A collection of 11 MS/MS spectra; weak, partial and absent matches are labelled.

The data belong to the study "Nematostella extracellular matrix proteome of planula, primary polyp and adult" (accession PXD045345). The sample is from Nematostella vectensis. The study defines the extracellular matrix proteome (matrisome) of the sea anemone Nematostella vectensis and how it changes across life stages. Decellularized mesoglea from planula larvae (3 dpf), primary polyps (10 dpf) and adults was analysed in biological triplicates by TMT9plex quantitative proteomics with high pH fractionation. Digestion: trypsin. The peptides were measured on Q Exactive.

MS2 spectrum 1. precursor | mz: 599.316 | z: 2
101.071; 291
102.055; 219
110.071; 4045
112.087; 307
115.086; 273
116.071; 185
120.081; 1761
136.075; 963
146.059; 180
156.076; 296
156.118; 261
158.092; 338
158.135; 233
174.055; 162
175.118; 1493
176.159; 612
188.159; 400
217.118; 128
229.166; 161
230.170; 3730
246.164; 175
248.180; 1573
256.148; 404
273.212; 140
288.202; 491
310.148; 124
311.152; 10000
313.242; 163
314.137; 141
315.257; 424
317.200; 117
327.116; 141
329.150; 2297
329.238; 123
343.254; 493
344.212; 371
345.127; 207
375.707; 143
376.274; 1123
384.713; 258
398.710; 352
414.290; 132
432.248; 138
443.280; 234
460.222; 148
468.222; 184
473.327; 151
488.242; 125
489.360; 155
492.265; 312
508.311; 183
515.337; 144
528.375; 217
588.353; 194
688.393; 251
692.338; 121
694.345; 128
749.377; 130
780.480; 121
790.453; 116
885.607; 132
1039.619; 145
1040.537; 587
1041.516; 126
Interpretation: no reliable match

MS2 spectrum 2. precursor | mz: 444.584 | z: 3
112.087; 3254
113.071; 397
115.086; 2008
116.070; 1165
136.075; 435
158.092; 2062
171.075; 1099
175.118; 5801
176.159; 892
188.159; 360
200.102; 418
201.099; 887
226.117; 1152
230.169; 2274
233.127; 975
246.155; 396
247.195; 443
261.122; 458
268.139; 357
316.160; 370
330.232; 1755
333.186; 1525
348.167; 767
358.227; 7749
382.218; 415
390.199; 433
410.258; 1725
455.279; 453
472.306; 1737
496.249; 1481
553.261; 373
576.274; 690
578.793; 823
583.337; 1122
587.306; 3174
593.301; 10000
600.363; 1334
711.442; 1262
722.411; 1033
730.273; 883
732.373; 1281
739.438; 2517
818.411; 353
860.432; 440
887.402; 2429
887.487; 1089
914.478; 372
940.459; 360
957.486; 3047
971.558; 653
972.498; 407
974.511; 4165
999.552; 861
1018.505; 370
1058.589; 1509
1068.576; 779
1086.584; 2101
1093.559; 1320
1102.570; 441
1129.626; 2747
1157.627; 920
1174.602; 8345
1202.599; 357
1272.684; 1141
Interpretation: none found

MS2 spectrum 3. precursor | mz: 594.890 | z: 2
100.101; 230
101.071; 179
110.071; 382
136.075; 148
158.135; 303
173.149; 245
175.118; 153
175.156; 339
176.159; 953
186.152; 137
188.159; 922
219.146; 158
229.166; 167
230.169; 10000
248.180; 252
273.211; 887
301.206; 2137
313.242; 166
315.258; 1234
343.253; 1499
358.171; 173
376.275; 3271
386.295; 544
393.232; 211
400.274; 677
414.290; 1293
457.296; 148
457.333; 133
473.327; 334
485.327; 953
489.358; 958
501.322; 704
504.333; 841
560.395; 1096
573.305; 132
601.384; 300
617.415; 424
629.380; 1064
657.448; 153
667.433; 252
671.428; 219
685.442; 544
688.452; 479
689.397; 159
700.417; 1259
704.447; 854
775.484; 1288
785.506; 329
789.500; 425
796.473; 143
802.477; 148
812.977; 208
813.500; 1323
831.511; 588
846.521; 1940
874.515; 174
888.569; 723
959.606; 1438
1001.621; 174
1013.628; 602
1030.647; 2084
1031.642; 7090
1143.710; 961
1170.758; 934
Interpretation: (tmt)-LGTQALK(tmt) (90%)
Assigned peaks: 101.071 [Imm-Q]; 230.169 [intact tag]; 315.258 [a1]; 343.253 [b1]; 358.171 [int(GTQA)]; 376.275 [y1]; 400.274 [b2]; 473.327 [a3]; 489.358 [y2]; 501.322 [b3]; 560.395 [y3]; 601.384 [a4]; 629.380 [b4]; 671.428 [y4-NH3]; 688.452 [y4]; 700.417 [b5]; 785.506 [a6]; 789.500 [y5]; 796.473 [b6-NH3]; 813.500 [b6]; 846.521 [y6]

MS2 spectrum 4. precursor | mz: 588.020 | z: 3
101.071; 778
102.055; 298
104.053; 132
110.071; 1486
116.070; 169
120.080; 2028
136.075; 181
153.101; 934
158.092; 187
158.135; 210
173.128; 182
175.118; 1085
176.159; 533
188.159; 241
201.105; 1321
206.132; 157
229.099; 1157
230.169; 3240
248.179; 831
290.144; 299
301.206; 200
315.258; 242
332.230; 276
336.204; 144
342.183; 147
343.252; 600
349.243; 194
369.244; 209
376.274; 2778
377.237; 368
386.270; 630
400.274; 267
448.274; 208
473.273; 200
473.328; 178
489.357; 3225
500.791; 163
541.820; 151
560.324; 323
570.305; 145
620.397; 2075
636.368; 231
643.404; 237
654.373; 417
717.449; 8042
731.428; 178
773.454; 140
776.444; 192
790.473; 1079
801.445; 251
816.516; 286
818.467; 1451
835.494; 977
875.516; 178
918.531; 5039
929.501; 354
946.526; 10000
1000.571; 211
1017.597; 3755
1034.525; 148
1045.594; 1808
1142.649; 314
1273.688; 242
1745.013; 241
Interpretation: (tmt)-RPTSFQVPMLK(tmt) (99%)
Assigned peaks: 101.071 [Imm-Q]; 104.053 [Imm-M]; 120.080 [Imm-F]; 201.105 [int(PM-CO)]; 229.099 [int(PM)]; 230.169 [intact tag]; 336.204 [b4++]; 342.183 [int(PML)]; 376.274 [y1]; 386.270 [b1]; 489.357 [y2]; 620.397 [y3]; 654.373 [b4-NH3]; 717.449 [y4]; 790.473 [a5]; 801.445 [b5-NH3]; 816.516 [y5]; 818.467 [b5]; 918.531 [a6]; 929.501 [b6-NH3]; 946.526 [b6]; 1017.597 [a7]; 1045.594 [b7]; 1142.649 [b8]; 1273.688 [b9]

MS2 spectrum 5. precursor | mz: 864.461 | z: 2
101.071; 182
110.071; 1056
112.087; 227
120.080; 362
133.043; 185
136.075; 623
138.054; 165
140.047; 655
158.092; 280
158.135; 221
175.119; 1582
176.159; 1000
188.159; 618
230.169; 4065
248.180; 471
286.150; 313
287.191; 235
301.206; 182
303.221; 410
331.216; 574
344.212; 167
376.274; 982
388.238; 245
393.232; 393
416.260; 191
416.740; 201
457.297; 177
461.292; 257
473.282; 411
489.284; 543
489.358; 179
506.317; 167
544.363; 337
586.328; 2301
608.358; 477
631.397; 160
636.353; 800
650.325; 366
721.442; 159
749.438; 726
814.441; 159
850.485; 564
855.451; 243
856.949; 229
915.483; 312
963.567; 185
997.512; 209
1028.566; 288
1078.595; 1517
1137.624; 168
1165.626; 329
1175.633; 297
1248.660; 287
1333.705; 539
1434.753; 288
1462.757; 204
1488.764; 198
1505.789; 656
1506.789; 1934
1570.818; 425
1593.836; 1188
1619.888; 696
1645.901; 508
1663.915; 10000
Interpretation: (tmt)-TGTFITLDSM(ox)LQR (99%)
Assigned peaks: 101.071 [Imm-Q]; 112.087 [Imm-R-NH3]; 120.080 [Imm-F]; 158.092 [y1-NH3]; 175.119 [y1]; 230.169 [intact tag]; 286.150 [y2-NH3]; 303.221 [a1]; 331.216 [b1]; 388.238 [b2]; 416.260 [y3]; 461.292 [a3]; 489.284 [b3]; 586.328 [y5-CH4SO]; 608.358 [a4]; 636.353 [b4]; 650.325 [y5]; 721.442 [a5]; 749.438 [b5]; 814.441 [y7-CH4SO]; 850.485 [b6]; 855.451 [precursor-H2O++]; 915.483 [y8-CH4SO]; 963.567 [b7]; 1028.566 [y9-CH4SO]; 1078.595 [b8]; 1137.624 [a9]; 1165.626 [b9]; 1175.633 [y10-CH4SO]; 1248.660 [b10-CH4SO]; 1333.705 [y12-CH4SO]

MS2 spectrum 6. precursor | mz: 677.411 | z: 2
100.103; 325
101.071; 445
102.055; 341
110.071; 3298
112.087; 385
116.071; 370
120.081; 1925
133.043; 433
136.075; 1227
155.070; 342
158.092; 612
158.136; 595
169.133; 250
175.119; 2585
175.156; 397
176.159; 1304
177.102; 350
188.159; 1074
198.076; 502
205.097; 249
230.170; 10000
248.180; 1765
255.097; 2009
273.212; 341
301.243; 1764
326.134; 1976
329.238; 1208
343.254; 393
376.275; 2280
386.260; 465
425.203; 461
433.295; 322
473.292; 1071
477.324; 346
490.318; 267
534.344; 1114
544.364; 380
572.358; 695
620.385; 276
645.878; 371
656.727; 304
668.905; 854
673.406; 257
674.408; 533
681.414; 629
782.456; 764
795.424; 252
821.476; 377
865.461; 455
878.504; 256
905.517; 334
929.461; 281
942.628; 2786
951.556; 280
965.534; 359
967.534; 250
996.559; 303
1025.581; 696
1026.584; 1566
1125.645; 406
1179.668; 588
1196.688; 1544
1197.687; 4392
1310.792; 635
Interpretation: no reliable match

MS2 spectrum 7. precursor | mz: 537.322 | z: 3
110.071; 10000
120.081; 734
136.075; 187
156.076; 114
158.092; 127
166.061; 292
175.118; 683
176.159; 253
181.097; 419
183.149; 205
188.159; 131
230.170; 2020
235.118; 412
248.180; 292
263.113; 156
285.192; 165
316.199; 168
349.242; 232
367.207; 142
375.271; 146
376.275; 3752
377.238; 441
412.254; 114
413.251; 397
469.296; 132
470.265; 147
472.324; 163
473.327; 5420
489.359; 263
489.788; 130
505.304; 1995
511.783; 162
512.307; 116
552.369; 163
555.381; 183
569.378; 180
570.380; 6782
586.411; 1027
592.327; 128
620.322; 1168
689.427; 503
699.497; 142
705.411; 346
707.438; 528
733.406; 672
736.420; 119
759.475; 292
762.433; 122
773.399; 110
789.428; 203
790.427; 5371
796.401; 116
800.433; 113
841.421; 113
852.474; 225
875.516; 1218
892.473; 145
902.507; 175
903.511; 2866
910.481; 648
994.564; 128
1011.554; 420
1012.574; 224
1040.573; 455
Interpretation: (tmt)-FENLGIHPPK(tmt) (98%)
Assigned peaks: 110.071 [Imm-H]; 120.081 [Imm-F]; 230.170 [intact tag]; 235.118 [int(HP)]; 349.242 [a1]; 376.275 [y1]; 377.238 [b1]; 473.327 [y2]; 511.783 [b7-H2O++]; 552.369 [y3-H2O]; 570.380 [y3]; 592.327 [a3]; 620.322 [b3]; 689.427 [y4-H2O]; 705.411 [a4]; 707.438 [y4]; 733.406 [b4]; 762.433 [a5]; 773.399 [b5-NH3]; 790.427 [b5]; 875.516 [a6]; 903.511 [b6]; 1012.574 [a7]; 1040.573 [b7]

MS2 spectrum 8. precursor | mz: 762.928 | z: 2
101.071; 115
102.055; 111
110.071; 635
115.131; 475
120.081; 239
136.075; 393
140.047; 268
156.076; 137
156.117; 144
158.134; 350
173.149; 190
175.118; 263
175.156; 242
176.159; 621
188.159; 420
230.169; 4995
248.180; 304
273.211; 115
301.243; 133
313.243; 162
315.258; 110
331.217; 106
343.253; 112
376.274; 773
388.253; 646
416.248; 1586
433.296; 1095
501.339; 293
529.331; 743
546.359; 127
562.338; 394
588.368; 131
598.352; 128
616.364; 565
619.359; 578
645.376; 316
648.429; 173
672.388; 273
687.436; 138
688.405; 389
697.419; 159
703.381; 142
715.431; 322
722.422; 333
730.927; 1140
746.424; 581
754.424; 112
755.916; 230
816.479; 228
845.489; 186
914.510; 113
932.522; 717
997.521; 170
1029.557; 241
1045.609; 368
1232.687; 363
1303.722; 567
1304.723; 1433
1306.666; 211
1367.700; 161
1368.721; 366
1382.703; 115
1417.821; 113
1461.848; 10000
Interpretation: (tmt)-WISVTM(ox)EGK(tmt) (95%)
Assigned peaks: 102.055 [Imm-E]; 230.169 [intact tag]; 376.274 [y1]; 388.253 [a1]; 416.248 [b1]; 433.296 [y2]; 501.339 [a2]; 529.331 [b2]; 562.338 [y3]; 588.368 [a3]; 598.352 [b3-H2O]; 616.364 [b3]; 645.376 [y4-CH4SO]; 687.436 [a4]; 697.419 [b4-H2O]; 715.431 [b4]; 730.927 [precursor-CH4SO++]; 746.424 [y5-CH4SO]; 816.479 [b5]; 845.489 [y6-CH4SO]; 932.522 [y7-CH4SO]; 1045.609 [y8-CH4SO]

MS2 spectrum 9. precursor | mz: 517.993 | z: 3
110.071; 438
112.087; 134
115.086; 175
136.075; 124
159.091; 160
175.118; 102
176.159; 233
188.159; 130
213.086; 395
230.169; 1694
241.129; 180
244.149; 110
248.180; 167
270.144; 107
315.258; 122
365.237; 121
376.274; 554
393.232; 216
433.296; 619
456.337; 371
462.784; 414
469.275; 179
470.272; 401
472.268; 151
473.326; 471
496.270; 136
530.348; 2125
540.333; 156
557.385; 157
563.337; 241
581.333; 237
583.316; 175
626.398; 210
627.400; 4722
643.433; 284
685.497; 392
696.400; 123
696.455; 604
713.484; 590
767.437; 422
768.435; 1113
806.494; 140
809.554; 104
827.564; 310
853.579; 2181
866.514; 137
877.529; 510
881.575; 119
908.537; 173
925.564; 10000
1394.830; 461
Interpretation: (tmt)-LLTRPDPPGK(tmt) (95%)
Assigned peaks: 112.087 [Imm-R-NH3]; 213.086 [int(PD)]; 230.169 [intact tag]; 315.258 [a1]; 376.274 [y1]; 433.296 [y2]; 456.337 [b2]; 530.348 [y3]; 557.385 [b3]; 627.400 [y4]; 696.455 [b4-NH3]; 713.484 [b4]; 908.537 [b6-NH3]; 925.564 [b6]

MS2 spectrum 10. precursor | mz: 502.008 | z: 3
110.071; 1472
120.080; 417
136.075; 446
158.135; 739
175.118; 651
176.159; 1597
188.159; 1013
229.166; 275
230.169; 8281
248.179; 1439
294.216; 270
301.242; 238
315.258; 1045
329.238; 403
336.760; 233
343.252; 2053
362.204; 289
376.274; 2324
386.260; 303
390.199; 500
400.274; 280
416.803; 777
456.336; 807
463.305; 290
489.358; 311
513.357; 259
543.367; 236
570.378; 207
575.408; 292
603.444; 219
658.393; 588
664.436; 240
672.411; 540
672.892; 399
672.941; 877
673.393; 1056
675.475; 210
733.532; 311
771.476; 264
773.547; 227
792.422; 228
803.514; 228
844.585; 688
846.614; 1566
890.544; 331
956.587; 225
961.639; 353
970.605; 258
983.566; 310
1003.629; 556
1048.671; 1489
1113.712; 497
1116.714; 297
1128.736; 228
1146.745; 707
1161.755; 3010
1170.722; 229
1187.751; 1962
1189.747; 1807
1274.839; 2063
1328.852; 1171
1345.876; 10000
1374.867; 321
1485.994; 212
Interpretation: (tmt)-IISDIK(tmt)K(tmt) (55%); or (tmt)-LLSEVK(tmt)K(tmt) (35%)
Assigned peaks for the leading candidate: 230.169 [intact tag]; 315.258 [a1]; 343.252 [b1]; 376.274 [y1]; 456.336 [b2]; 543.367 [b3]; 658.393 [b4]; 733.532 [y2]; 771.476 [b5]; 846.614 [y3]; 961.639 [y4]; 1048.671 [y5]; 1128.736 [b6]; 1161.755 [y6]

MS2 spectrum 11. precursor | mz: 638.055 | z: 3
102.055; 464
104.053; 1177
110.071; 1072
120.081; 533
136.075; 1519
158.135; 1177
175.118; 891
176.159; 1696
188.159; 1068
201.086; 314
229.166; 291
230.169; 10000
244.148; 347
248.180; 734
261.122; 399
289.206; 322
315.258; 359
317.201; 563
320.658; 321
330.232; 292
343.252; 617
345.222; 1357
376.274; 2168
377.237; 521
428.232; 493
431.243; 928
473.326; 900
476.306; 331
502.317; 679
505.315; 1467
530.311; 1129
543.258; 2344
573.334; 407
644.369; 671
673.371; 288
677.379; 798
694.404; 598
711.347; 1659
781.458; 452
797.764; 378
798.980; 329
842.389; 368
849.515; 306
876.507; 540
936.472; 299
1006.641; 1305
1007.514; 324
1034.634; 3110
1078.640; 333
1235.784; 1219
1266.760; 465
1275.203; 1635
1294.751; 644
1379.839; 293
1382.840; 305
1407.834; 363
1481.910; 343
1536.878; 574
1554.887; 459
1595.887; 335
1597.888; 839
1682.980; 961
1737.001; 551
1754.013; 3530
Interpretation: (tmt)-SNVFK(tmt)PYIEK(tmt) (99%)
Assigned peaks: 102.055 [Imm-E]; 120.081 [Imm-F]; 136.075 [Imm-Y]; 230.169 [intact tag]; 289.206 [a1]; 317.201 [b1]; 376.274 [y1]; 431.243 [b2]; 502.317 [a3]; 505.315 [y2]; 530.311 [b3]; 677.379 [b4]; 781.458 [y4]; 1006.641 [a5]; 1034.634 [b5]; 1266.760 [a7]; 1294.751 [b7]; 1379.839 [a8]; 1382.840 [y7]; 1407.834 [b8]; 1481.910 [y8]; 1536.878 [b9]